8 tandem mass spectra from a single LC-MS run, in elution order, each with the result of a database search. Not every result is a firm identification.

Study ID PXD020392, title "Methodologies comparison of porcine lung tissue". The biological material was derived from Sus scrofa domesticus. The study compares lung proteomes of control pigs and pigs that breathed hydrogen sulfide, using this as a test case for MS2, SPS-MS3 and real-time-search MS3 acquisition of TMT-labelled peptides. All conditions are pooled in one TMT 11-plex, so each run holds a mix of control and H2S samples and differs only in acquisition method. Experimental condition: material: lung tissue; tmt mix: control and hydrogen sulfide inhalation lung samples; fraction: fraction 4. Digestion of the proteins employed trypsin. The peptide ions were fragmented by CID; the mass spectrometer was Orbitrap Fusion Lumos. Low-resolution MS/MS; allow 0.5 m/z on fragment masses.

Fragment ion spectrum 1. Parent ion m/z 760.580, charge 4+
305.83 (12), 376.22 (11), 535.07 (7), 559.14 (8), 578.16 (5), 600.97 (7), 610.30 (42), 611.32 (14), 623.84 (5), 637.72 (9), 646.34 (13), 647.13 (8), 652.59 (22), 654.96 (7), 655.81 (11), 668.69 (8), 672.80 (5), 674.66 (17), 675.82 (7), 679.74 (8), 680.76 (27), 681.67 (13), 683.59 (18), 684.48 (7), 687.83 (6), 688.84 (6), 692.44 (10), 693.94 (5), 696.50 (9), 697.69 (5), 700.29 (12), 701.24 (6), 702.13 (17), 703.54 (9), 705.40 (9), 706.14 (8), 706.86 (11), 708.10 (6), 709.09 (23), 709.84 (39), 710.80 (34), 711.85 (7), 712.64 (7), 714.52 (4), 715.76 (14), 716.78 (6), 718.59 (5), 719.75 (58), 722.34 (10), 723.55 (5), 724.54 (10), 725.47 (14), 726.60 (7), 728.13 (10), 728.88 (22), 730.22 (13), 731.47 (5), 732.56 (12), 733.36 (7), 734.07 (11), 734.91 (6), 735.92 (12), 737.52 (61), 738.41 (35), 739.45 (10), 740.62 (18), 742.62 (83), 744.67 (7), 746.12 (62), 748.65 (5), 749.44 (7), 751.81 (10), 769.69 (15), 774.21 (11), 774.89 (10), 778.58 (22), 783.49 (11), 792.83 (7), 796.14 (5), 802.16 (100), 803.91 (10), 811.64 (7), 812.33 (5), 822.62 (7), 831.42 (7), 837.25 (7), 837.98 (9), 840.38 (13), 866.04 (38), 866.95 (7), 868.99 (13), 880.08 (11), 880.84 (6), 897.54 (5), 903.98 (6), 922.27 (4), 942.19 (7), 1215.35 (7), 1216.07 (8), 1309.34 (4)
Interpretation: TDNAGDQHGGGGGGGAGAAGGGGGENYDDPHK(+229.16)
Confidence: secure, 99%
Order taken from the database: T1-Q7, H8-G10, G11-A16, A19-G20, E25-D28, P30-H31
Ions assigned: y3++ = 305.83, y1 = 376.22, y3 = 610.30, y3 isotope = 611.32, b16-H2O++ = 646.34, b17-H2O++ = 674.66, y10++ = 680.76, b17++ = 683.59, y22+++ = 696.50, b7 = 702.13, b18++ = 719.75, y4 = 725.47, y4 isotope = 726.60, b20++ = 783.49, y14++ = 802.16, y5 or b22++ = 840.38, y16++ = 866.04, b23++ = 868.99, b24++ = 897.54, b16 = 1309.34

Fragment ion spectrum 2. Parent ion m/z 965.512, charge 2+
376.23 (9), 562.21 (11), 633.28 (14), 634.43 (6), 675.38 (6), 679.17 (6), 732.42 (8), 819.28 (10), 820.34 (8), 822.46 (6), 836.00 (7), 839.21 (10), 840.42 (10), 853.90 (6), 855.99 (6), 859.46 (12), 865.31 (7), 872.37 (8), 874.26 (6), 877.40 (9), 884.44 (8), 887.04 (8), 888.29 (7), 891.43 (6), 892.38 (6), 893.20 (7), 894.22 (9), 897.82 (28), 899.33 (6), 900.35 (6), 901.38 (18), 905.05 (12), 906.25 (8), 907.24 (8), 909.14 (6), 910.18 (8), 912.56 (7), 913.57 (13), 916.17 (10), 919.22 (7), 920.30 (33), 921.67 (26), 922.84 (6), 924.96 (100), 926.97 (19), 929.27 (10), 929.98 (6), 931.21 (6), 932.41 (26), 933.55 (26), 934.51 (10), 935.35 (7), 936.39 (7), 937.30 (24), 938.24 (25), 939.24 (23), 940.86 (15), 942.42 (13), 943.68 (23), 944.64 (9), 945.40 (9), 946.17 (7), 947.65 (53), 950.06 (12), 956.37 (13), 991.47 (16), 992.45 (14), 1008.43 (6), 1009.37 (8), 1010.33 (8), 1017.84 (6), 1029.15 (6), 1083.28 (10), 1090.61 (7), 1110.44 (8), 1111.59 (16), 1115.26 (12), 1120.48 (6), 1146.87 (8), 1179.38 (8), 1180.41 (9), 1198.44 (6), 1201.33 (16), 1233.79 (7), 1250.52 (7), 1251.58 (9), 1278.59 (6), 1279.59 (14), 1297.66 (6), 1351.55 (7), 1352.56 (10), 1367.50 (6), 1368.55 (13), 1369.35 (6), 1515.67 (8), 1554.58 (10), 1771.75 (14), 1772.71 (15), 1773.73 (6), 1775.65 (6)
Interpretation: (+229.16)-GQYTC(+57.02)VATSVAGEK(+229.16) as its M+1 isotope
Confidence: secure, 99%
Order taken from the database: G1-Y3, G12-E13
Ions assigned: y1 = 376.23, y3 = 562.21, y4 = 633.28, y4 isotope = 634.43, b4 = 679.17, y5 = 732.42, y6 = 819.28, b5 = 839.21, y7 = 920.30, b6 = 938.24, y8 = 991.47, b7 = 1009.37, y9 = 1090.61, b8 = 1110.44, b9-H2O = 1179.38, b9-NH3 = 1180.41, y10 = 1250.52, b10-H2O = 1278.59, b10-NH3 = 1279.59, y11 = 1351.55, b11 = 1367.50

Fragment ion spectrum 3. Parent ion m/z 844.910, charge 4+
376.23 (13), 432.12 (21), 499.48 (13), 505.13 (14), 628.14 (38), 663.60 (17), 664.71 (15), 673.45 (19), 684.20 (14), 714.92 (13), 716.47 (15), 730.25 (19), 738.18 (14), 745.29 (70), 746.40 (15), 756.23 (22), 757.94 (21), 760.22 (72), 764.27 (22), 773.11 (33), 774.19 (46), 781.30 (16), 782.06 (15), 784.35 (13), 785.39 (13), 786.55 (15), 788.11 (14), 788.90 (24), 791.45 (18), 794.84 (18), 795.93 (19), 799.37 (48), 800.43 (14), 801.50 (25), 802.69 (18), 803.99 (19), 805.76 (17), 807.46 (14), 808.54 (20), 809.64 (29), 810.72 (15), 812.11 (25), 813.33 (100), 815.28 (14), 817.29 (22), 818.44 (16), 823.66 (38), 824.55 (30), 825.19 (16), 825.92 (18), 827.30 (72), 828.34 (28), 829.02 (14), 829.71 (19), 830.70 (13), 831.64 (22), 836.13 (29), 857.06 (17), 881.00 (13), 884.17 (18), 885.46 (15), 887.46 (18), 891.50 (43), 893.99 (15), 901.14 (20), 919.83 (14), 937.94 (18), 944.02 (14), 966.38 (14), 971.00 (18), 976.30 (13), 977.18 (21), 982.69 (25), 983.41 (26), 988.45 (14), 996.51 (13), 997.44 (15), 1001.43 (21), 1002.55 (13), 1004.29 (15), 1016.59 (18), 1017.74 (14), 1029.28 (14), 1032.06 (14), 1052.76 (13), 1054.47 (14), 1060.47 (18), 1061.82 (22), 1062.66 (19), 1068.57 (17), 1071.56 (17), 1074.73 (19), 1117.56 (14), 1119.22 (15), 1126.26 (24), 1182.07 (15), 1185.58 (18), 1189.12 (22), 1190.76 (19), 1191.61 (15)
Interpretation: no reliable match

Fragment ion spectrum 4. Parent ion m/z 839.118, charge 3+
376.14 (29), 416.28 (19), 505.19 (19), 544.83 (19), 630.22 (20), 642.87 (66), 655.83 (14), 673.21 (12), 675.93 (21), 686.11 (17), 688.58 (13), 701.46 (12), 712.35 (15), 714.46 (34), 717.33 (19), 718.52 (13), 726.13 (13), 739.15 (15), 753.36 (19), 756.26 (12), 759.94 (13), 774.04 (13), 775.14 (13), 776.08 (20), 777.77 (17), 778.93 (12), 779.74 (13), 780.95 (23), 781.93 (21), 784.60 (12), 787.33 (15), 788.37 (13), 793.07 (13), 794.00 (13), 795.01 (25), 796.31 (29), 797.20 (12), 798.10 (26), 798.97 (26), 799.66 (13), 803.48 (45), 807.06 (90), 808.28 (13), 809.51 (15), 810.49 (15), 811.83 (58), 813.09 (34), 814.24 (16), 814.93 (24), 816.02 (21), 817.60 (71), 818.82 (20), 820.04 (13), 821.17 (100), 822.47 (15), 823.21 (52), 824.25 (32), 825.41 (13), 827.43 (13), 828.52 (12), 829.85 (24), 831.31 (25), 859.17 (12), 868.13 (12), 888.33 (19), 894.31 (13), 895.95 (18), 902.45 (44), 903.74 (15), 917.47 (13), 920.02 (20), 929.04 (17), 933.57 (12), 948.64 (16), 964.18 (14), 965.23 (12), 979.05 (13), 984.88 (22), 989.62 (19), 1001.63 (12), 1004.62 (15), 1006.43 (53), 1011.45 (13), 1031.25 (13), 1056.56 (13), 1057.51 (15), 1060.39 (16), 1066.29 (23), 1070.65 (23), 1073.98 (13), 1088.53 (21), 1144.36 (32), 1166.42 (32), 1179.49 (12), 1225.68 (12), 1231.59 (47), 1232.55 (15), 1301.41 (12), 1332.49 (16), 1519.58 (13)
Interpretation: (+229.16)-TTVVNDN(+0.98)GLSPVWAPTQEK(+229.16)
Confidence: probable, 95%
Order taken from the database: T1-V4, N5-L9, P11-V12, P15-Q17
Ions assigned: y1 = 376.14, y2 = 505.19, b4 = 630.22, y9++ = 642.87, b12++ = 714.46, y4-NH3 = 717.33, b13++ = 807.06, y5 = 831.31, y6 = 902.45, b17++ = 1006.43, b18++ = 1070.65, y7 = 1088.53, b9 = 1144.36, b10 = 1231.59, b10 isotope = 1232.55

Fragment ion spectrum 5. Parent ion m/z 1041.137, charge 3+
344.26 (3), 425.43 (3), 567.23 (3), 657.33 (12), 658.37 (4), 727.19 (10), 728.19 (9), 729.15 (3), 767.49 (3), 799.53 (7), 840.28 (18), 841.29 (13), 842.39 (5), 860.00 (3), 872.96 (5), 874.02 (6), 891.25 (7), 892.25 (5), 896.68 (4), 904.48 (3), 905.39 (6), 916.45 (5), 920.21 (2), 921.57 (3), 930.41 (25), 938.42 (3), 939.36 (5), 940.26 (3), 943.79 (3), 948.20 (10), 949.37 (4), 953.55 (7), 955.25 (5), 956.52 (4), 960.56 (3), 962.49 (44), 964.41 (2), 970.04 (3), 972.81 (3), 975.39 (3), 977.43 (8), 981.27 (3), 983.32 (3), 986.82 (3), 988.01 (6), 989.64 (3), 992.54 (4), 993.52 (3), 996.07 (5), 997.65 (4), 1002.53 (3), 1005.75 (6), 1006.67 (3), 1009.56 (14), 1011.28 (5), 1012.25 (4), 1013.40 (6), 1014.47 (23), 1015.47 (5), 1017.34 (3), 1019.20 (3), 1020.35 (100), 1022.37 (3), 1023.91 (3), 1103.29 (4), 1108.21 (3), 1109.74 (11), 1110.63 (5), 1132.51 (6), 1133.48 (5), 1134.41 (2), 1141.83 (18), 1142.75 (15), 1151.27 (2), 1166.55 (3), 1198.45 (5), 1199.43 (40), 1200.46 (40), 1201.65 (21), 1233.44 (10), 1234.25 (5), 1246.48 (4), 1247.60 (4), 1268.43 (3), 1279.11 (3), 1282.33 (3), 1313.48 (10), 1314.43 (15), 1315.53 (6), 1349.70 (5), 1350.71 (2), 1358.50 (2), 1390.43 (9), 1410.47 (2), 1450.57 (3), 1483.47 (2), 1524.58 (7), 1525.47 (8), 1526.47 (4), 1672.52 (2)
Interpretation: (+229.16)-NPTDAYQLNYDM(+15.99)HNPFDIC(+57.02)AASYR
Confidence: secure, 99%
Order taken from the database: N1-D4, A5-Y6, Q7-L8, Y10-D11, P15-F16, A20-R24
Ions assigned: y5 = 567.23, y11++ or b4 = 657.33, y6 = 727.19, y7 = 840.28, b6 = 891.25, b6 isotope = 892.25, y8 = 955.25, b8 = 1132.51, b17++ = 1141.83, y10 = 1199.43, y20++ = 1233.44, b9 = 1246.48, b9 isotope = 1247.60, y11 = 1313.48, y12 = 1450.57, b11 = 1524.58, b11 isotope = 1525.47

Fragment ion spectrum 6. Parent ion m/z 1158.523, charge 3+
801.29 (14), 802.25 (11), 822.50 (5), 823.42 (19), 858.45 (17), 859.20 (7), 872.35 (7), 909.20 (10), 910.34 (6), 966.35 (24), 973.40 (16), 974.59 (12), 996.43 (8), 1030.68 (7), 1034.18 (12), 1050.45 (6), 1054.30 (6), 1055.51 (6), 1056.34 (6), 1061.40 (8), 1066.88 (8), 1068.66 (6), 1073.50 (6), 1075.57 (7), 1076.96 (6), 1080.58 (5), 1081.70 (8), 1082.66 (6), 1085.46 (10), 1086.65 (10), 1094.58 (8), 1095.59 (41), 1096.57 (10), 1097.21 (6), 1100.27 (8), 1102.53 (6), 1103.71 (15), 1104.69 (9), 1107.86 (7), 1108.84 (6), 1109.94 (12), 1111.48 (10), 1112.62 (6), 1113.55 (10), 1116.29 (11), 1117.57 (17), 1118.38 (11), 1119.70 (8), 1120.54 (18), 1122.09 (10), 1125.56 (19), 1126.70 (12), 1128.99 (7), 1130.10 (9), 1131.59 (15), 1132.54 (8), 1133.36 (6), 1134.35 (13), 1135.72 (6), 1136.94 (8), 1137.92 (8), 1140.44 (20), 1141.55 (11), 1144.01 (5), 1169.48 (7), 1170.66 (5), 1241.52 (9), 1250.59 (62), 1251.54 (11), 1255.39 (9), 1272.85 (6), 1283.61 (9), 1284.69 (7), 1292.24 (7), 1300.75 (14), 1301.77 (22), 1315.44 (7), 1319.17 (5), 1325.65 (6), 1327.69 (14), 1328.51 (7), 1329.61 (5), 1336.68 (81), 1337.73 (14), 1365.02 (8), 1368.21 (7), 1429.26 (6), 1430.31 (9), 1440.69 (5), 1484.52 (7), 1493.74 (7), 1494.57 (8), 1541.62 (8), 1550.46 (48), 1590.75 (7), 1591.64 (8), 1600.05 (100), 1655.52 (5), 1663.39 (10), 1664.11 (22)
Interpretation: (+229.16)-GSGYEM(+15.99)MDHLDYATN(+0.98)EENPVTAGEQIVQQ as its M+1 isotope
Confidence: uncertain, 60%
Also possible: (+229.16)-GSGYEM(+15.99)MDHLDYATNEENPVTAGEQIVQQ as its M+2 isotope (outside chance, 15%); (+229.16)-GSGYEMM(+15.99)DHLDYATNEENPVTAGEQIVQQ as its M+2 isotope (outside chance, 5%); none of these (outside chance, 20%)
Ions assigned (top candidate): y7 = 801.29, b13++ = 858.45, y8 = 872.35, b14++ = 909.20, b15++ = 966.35, y9 = 973.40, y9 isotope = 974.59, b17-H2O++ = 1086.65, b17++ = 1095.59, b8 = 1116.29, y11 = 1169.48, y11 isotope = 1170.66, b20++ = 1250.59, y12 = 1283.61, y12 isotope = 1284.69, b22-H2O++ = 1327.69, b22++ = 1336.68, b23++ = 1365.02, b25++ = 1493.74, y27++ or b26++ = 1550.46, b27++ = 1600.05, b28++ = 1664.11

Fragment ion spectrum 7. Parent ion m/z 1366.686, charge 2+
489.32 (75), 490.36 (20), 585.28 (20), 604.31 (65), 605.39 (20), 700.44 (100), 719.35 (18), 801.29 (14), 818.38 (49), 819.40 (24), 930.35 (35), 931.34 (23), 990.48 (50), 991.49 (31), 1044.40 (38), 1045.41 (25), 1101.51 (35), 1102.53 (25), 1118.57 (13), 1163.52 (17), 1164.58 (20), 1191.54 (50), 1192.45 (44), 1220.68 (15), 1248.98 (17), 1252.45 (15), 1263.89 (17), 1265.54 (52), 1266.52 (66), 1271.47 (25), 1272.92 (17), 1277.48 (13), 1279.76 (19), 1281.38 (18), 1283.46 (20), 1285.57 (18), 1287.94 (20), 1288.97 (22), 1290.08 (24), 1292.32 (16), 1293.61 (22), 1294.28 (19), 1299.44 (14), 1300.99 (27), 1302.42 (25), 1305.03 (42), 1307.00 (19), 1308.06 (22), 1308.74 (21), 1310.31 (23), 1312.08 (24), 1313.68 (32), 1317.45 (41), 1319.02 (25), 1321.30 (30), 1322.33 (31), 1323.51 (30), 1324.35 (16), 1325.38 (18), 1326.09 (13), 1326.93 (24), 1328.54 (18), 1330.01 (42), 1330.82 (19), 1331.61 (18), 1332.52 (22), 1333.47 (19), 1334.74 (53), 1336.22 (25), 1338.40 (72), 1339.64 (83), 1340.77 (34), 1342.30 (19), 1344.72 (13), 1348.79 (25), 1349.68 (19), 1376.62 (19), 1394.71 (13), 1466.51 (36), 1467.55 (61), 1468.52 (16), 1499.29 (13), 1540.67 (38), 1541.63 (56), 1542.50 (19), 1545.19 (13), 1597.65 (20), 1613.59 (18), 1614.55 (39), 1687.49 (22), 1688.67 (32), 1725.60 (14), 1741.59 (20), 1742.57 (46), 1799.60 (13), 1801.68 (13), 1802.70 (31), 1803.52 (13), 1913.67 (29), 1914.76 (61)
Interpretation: (+229.16)-NLQDTENFFQFQGDVDDLK(+229.16) as its M+1 isotope
Confidence: secure, 98%
Order taken from the database: N1-Q3, F9-Q10, G13-D14, L18-K19
Ions assigned: y2 = 489.32, y2 isotope = 490.36, b3 = 585.28, y3 = 604.31, y3 isotope = 605.39, b4 = 700.44, y4 = 719.35, b5 = 801.29, y5 = 818.38, y5 isotope = 819.40, b6 = 930.35, b6 isotope = 931.34, y7 = 990.48, y7 isotope = 991.49, b7 = 1044.40, b7 isotope = 1045.41, y8-NH3 = 1101.51, y8-NH3 isotope = 1102.53, y8 = 1118.57, a8 = 1163.52, b8 = 1191.54, b8 isotope = 1192.45, y9 = 1265.54, y10-NH3 = 1376.62, b10 = 1466.51, y11 = 1540.67, b11 = 1613.59, b12 = 1741.59, y13 = 1801.68

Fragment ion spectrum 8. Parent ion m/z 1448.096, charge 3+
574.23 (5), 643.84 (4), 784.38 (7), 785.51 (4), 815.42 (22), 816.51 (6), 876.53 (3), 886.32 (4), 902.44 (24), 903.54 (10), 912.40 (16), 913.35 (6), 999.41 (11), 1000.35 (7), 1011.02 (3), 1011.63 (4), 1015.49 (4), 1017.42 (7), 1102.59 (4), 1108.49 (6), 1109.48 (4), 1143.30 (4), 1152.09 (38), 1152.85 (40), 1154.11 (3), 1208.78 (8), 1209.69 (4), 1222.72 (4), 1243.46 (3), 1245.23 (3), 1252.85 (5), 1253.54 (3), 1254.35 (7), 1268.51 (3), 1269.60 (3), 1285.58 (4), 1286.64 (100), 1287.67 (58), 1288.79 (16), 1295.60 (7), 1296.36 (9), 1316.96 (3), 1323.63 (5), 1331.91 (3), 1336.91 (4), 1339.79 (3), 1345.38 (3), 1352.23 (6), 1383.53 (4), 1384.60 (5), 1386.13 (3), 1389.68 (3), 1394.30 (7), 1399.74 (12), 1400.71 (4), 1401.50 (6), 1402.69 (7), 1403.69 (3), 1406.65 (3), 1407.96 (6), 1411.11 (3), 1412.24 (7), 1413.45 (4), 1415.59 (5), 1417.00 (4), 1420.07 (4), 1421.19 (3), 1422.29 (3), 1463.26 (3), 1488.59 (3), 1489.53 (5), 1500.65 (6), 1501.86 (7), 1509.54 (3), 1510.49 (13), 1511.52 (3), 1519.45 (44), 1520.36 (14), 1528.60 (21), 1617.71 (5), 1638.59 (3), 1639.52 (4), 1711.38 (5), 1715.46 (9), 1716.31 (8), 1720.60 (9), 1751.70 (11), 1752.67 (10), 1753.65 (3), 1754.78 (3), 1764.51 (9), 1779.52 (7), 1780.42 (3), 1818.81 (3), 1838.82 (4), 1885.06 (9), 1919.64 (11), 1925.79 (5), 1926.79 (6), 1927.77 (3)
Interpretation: (+229.16)-QSEPIQPVNTWEISSLPSTTVTSETLPSSLSPNVEK(+229.16) as its M+1 isotope
Confidence: secure, 99%
Order taken from the database: Q1-E3, P4-I5, P7-V8, W11-E12, I13-S14, P17-T25, P27-S28, P32-K36
Ions assigned: b3 = 574.23, y10++ = 643.84, b5 = 784.38, y5 = 815.42, y5 isotope = 816.51, y6 = 902.44, y6 isotope = 903.54, b6 = 912.40, b6 isotope = 913.35, y7 = 1015.49, y8 = 1102.59, b8 = 1108.49, b8 isotope = 1109.48, y20++ = 1152.09, y21++ = 1208.78, b9 = 1222.72, y10-NH3 = 1269.60, y10 = 1286.64, y10 isotope = 1287.67, b10 = 1323.63, y24++ = 1352.23, y11 = 1399.74, y11 isotope = 1400.71, b26-H2O++ = 1519.45, b26++ = 1528.60, y30++ = 1715.46, b30++ = 1720.60, y31++ = 1779.52, b14 = 1838.82